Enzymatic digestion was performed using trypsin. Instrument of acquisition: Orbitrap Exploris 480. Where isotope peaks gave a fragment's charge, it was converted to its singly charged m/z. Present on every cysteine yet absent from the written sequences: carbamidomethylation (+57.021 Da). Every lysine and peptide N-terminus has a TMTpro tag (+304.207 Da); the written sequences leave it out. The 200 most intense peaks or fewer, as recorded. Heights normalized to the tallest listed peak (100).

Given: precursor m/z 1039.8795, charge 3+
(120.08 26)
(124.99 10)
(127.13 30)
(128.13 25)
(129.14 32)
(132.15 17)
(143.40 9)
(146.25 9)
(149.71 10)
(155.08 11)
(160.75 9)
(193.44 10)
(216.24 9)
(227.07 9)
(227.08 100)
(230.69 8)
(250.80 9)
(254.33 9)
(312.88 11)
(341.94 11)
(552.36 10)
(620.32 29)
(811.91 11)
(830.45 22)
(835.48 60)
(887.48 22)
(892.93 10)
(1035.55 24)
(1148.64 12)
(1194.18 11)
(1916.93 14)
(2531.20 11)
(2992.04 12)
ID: AEDPLGFLVDLPGYGYAEAPGETK (90%)
PTMs: only the fixed ones; Calculated mass: 3116.6203 Da; Precursor mass error: -1.2 ppm; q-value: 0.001; Neutral mass: 3116.617 Da
What each peak is: 120.08 [immonium F], 127.13 [reporter], 128.13 [reporter], 129.14 [reporter], 132.15 [reporter], 552.36 [y2], 620.32 [b3], 830.45 [b5], 835.48 [y5], 887.48 [b6], 1035.55 [y7]